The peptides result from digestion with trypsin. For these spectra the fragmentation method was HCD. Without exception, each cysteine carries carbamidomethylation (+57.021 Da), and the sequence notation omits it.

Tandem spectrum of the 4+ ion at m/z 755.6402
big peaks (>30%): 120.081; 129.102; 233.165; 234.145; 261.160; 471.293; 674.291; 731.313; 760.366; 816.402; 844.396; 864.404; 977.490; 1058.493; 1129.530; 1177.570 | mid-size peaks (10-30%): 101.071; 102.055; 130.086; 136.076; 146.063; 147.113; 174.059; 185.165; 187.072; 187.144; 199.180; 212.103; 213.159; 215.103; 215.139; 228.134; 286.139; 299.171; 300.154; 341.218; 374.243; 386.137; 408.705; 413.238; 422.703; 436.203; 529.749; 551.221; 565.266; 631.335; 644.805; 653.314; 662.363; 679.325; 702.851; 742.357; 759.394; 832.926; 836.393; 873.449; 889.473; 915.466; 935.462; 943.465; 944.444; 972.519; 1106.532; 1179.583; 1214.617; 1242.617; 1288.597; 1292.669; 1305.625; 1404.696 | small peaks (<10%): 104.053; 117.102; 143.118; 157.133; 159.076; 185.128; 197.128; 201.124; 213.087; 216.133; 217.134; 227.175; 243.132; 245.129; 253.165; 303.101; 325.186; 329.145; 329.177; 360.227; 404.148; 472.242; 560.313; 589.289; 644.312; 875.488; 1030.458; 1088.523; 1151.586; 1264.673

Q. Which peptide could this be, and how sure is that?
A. LRECDGLVDALIFIVQAEIGQKDSDSK
Match probability: 0.99
Alternative assignments: none in contention

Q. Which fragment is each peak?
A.
m/z 844.396: b7
m/z 261.160: internal-IF
m/z 233.165: internal-IF-CO
m/z 120.081: immonium F
m/z 731.313: b6
m/z 864.404: y8
m/z 1058.493: b9
m/z 1129.530: b10
m/z 234.145: y2
m/z 129.102: y1-H2O
m/z 1177.570: y11
m/z 816.402: a7
m/z 674.291: b5
m/z 977.490: y9
m/z 228.134: internal-VQ
m/z 374.243: internal-LIF
m/z 185.165: internal-LV-CO
m/z 1242.617: b11
m/z 702.851: y13²⁺
m/z 529.749: b9²⁺
m/z 1106.532: y10
m/z 215.103: internal-VD
m/z 832.926: y15²⁺
m/z 679.325: y6
m/z 300.154: internal-DAL
m/z 436.203: y4
m/z 759.394: y14²⁺
m/z 147.113: y1
m/z 644.805: y12-NH3²⁺
m/z 215.139: internal-EI-CO
m/z 943.465: b8
m/z 1288.597: y12-NH3
m/z 102.055: immonium E
m/z 972.519: y18-H2O²⁺
m/z 422.703: b7²⁺
m/z 286.139: internal-DGL
m/z 199.180: internal-LI-CO
m/z 299.171: internal-VQA
m/z 130.086: y1-NH3
m/z 1404.696: y13
m/z 213.159: internal-LV
m/z 187.072: internal-DA
m/z 653.314: y12²⁺
m/z 1214.617: a11
m/z 1305.625: y12
m/z 341.218: internal-IVQ
m/z 915.466: a8
m/z 565.266: b10²⁺
m/z 1292.669: b23²⁺
m/z 101.071: immonium Q
m/z 889.473: y16²⁺
m/z 413.238: internal-DALI
m/z 227.175: internal-LI
m/z 589.289: y11²⁺
m/z 644.312: y12-H2O²⁺
m/z 253.165: b2-NH3
m/z 185.128: internal-AL
m/z 1088.523: y10-H2O
m/z 329.145: internal-QAE
m/z 472.242: b8²⁺
m/z 216.133: y2-H2O
m/z 360.227: internal-FIV
m/z 159.076: internal-DA-CO
m/z 243.132: internal-EI
m/z 157.133: internal-AL-CO

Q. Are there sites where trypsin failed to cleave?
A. Cleavage was missed after R2 and K22, for a total of 2.

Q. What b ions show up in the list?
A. b5, b6, b7, b8, b9, b10, b11 and b23.

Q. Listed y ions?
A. y1, y2, y4, y6, y8, y9, y10, y11, y12, y13, y14, y15 and y16.

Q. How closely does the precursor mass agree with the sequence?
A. The m/z should be 755.6406 in theory, so the error is -0.5 ppm.